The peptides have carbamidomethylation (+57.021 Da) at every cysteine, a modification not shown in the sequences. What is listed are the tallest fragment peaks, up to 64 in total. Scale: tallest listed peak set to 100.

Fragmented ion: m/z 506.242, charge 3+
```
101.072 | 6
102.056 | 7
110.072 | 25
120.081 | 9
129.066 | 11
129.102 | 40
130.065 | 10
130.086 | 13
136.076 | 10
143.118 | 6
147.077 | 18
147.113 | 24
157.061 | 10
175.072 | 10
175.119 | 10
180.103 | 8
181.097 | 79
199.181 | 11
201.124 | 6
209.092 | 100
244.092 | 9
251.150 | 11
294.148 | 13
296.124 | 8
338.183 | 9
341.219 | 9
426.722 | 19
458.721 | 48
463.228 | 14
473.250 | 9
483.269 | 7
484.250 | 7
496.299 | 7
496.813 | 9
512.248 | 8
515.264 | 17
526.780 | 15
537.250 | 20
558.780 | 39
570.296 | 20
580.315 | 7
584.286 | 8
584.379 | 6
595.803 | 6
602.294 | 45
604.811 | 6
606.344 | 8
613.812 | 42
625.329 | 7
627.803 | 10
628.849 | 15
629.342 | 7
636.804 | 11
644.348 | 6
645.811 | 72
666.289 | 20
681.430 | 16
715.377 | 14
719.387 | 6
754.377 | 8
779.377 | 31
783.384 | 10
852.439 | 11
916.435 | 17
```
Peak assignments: y1 (147.113), y2 (294.148), y4 (537.250), y5 (666.289), y6 (779.377), y7 (916.435), y7^2 (458.721), y8^2 (515.264), y9^2 (558.780), y10^2 (602.294), y11^2 (645.811), y12^3 (463.228), y1-H2O (129.102), y1-NH3 (130.086), y4-CH4SO (473.250), y6-CH4SO (715.377), y7-CH4SO (852.439), y7-CH4SO^2 (426.722), y9-CH4SO^2 (526.780), y10-CH4SO^2 (570.296), y11-CH4SO^2 (613.812), y11-H2O^2 (636.804), b2-H2O (209.092), b3-H2O (296.124), a1 (102.056), int SS-CO (147.077), int SS-H2O (157.061), int SS (175.072), int SL (201.124), int LH (251.150), int SLH (338.183), immonium H (110.072)
Leading candidate: EPSSSLHLEGWM[Oxidation]K, secure
Modified residues: oxidation on M12
Formula: C66H101N17O22S
Calculated mass: 1515.7028 Da
Protein: Citron Rho-interacting kinase (CIT, O14578)
Protein positions: 1439-1451
Species: Homo sapiens
Order not shown by the fragments: G10-W11

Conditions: The sample material stems from Homo sapiens. The protease here was trypsin. Fragmentation | HCD.